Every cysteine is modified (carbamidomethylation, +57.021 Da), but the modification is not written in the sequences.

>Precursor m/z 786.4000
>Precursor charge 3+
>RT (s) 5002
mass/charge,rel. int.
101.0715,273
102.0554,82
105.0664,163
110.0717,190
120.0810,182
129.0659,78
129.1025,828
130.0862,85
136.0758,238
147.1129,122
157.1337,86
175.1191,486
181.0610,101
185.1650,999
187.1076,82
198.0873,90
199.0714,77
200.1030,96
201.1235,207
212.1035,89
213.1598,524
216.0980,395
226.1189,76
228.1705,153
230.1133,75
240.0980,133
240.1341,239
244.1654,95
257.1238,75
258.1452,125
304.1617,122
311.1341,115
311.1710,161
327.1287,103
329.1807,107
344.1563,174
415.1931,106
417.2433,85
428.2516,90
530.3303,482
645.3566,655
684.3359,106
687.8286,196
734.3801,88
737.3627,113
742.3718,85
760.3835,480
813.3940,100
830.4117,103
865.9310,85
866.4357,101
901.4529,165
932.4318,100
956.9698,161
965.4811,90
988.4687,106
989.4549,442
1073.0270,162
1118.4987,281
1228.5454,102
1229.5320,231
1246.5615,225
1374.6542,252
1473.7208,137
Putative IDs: {"VLSQQAASVVKQEGGDN(+0.98)DLIER": 0.99}
Modified residues: deamidation on N17
Calculated mass: 2356.1870 Da
Precursor mass error: -3.8 ppm
Intensity explained: 76%
Cleavages seen: 17 of 21
Organism: Homo sapiens
Precursor neutral mass: 2356.178 Da
Peaks accounted for:
m/z 101.07: immonium Q
m/z 102.06: immonium E
m/z 175.12: y1
m/z 185.17: a2
m/z 187.11: SV internal
m/z 198.09: SQ-H2O internal
m/z 200.10: QA internal
m/z 201.12: LS internal
m/z 212.10: AAS-H2O internal
m/z 213.16: b2
m/z 216.10: SQ internal
m/z 228.17: VK internal
m/z 230.11: AAS internal
m/z 240.13: ASV-H2O internal
m/z 257.12: QQ internal
m/z 258.15: ASV internal
m/z 304.16: y2
m/z 311.17: LSQ-H2O internal
m/z 329.18: LSQ internal
m/z 344.16: SQQ internal
m/z 415.19: SQQA internal
m/z 417.24: y3
m/z 428.25: b4
m/z 530.33: y4
m/z 645.36: y5
m/z 687.83: y12(2+)
m/z 737.36: y13(2+)
m/z 742.37: y6-H2O
m/z 760.38: y6
m/z 830.41: y15(2+)
m/z 865.93: y16(2+)
m/z 866.44: y16(2+) iso1
m/z 901.45: y17(2+)
m/z 932.43: y8
m/z 956.97: y18-NH3(2+)
m/z 965.48: y18(2+)
m/z 989.45: y9
m/z 1073.03: y20(2+)
m/z 1118.50: y10
m/z 1228.55: y11-H2O
m/z 1229.53: y11-NH3
m/z 1246.56: y11
m/z 1374.65: y12
m/z 1473.72: y13

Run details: The sample was sourced from Homo sapiens. Proteolysis was carried out with trypsin. The method of fragmentation was HCD.